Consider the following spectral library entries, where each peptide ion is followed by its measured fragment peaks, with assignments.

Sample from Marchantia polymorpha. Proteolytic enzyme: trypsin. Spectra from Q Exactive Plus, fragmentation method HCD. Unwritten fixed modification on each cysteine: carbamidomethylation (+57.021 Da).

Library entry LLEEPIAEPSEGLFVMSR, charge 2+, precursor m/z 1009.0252
101.071 3
102.055 6 Imm-E
120.081 4 Imm-F
124.729 5
129.102 4
136.075 4
169.097 3
170.309 3
175.118 9 y1
183.149 16 internal-PI-CO
199.179 21 a2
201.086 7 internal-AE
201.122 3
211.143 14 internal-PI
227.175 25 b2
241.080 5 internal-EE-H2O
243.133 9 internal-LE
259.092 15 internal-EE
262.150 3 y2
282.180 10 internal-PIA
294.179 3
298.138 5 internal-AEP
314.169 4 internal-IAE
322.173 3
356.143 5 internal-EEP
356.216 18 b3
372.176 8 internal-LEE
393.191 6 y3
411.223 22 internal-EPIA
427.182 5
469.225 3 internal-LEEP
485.258 10 b4
492.254 4 y4
522.256 7
524.305 5
540.264 4
561.784 4 y10++
582.309 5 b5
603.323 3
637.390 4
639.322 6 y5
653.346 4
660.315 5
669.306 6
695.392 4 b6
747.345 6
766.432 8 b7
766.889 26 y14++
782.388 5
809.436 7 y7
876.390 6
895.471 8 b8
975.451 3
1063.481 3
1104.541 3 y10-H2O
1122.556 100 y10
1149.526 4
1155.545 4
1251.600 25 y11
1322.635 31 y12
1435.723 8 y13
1519.726 5
1532.773 47 y14
1661.782 4
Confidence in the match: probable

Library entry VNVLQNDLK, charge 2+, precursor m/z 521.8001
101.071 13 Imm-Q
102.055 10
116.071 26
120.081 13
129.102 19 y1-H2O
130.086 14 y1-NH3
143.081 15
147.113 30 y1
159.112 19
161.092 22
169.097 22
173.128 25
175.119 30
181.097 12
186.123 21 a2
187.107 27
189.087 14
197.091 16 b2-NH3
200.139 17
201.123 26
209.092 11
214.118 84 b2
215.138 24
218.150 10
228.134 16
242.149 8
243.133 29
246.123 9
260.197 16 y2
268.165 18
274.186 9
282.180 29
299.061 10
301.059 8
313.186 16 b3
326.169 14
330.165 13
337.150 53
374.215 11
381.249 12
471.221 8 internal-LQND
473.283 26
489.267 14 y4
503.317 16
512.249 11
542.303 100
574.354 27
599.313 9 y5-H2O
600.302 15 y5-NH3
613.340 87
617.324 24 y5
627.278 13
687.438 12
724.370 8
730.408 50 y6
740.363 10
742.382 64
770.414 12
798.455 9
829.473 35 y7
854.396 19
855.467 24
942.497 27
943.512 28 y8
Confidence in the match: secure

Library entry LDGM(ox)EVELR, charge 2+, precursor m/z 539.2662
120.081 34
129.102 91
130.086 27
131.118 28
136.076 71
143.081 44
143.118 95
147.113 46
157.133 22
158.092 32 y1-NH3
159.113 23
161.092 23
169.096 22
171.113 38
173.128 31
175.119 94 y1
183.113 54
187.107 30
199.180 21
201.123 100 a2
215.139 36
228.134 39
229.118 46 b2
230.076 31
242.148 23
243.133 23
244.164 45
246.126 23
261.155 30
274.121 56
282.180 26
288.203 58 y2
300.062 24
333.121 28
393.213 22
417.243 26 y3
418.734 22
473.287 44
474.281 49
498.261 23
516.311 39 y4
521.267 27
547.296 24
630.339 22
632.359 41
634.332 72
645.355 67 y5
647.373 21
691.313 59
745.438 25
751.338 79
759.378 34
764.406 27
765.412 31
785.421 42
804.402 66
834.420 21
847.425 29
849.412 62 y7
872.459 23
900.443 43 y8-CH4SO
907.423 23
959.495 23
964.443 66 y8
Confidence in the match: secure

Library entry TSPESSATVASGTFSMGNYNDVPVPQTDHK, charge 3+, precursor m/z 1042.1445
102.387 4
116.071 5
120.080 6 Imm-F
136.075 12 Imm-Y
147.112 5 y1
161.092 17 a2
169.133 8 internal-VP-CO
189.086 14 b2
197.128 7 internal-VP
199.107 17 internal-PE-CO
227.102 36 internal-PE
237.124 5
243.108 5
284.170 17 y2
296.123 9 internal-SPE-H2O
314.134 28 internal-SPE
363.181 7 y6++
383.156 5
399.197 4 y3
401.163 5 internal-SPES
406.173 5
442.192 6 internal-PQTD
454.189 7
461.241 9 y8++
472.201 6 internal-PESSA
500.247 7 y4
555.237 10
573.250 8 internal-PESSAT
579.254 5 internal-PQTDH
638.312 4 internal-PVPQTD
642.272 6 b7-H2O
654.305 11
672.320 7
707.344 10 y6-H2O
725.355 100 y6
743.346 8
824.400 6
839.864 11
842.381 5 b9-H2O
903.463 5 y8-H2O
921.478 85 y8
973.784 5
979.463 6
979.785 19
1020.549 15 y9
1033.445 6
1053.980 5 y19++
1097.495 7 y20++
1097.995 13 y20++ M+1
1124.495 4 y21-NH3++
1133.011 13 y21++
1133.514 22 y21++ M+1
1135.562 8 y10
1182.539 7 y22++
1183.048 13 y22++ M+1
1233.088 7
1233.572 12
1249.616 9 y11
1268.589 5 y24++
1312.606 7
1355.625 9 y26++
1469.144 7
1583.744 7 y14
1584.728 6
Confidence in the match: secure

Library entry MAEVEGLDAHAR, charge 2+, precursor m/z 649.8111
101.072 6
102.055 12 Imm-E
104.053 17 Imm-M
104.071 8
110.071 10 Imm-H
120.081 20
122.081 6
129.102 17
130.068 7
136.075 33
147.112 16
158.091 7 y1-NH3
171.112 9 internal-GL
173.092 10 internal-AE-CO
175.090 42 a2
175.119 31 y1
183.113 10
185.091 7
185.163 5
201.087 22 internal-AE
201.123 19 internal-EV-CO
203.085 66 b2
229.117 10 internal-EV
230.081 10
244.165 17
246.155 10 y2
267.025 6
279.133 11
300.157 8 internal-AEV
303.176 6
304.130 10 a3
332.127 79 b3
359.199 5
383.213 8 y3
403.200 13 a4
425.709 7 y8-H2O++
431.196 10 b4
434.714 6 y8++
454.253 31 y4
484.249 7 y9++
533.256 7
539.767 13 y10-H2O++
548.769 11 y10++
549.278 6
564.749 5
569.280 27 y5
584.285 8 y11++
585.302 6
682.363 13 y6
703.371 7
739.383 75 y7
818.395 21
850.415 15 y8-H2O
868.270 7
868.425 100 y8
901.427 5
965.422 6
967.493 44 y9
968.484 11
1052.010 6
1067.715 7
1078.509 8 y10-H2O
1096.530 19 y10
1167.566 10 y11
Confidence in the match: secure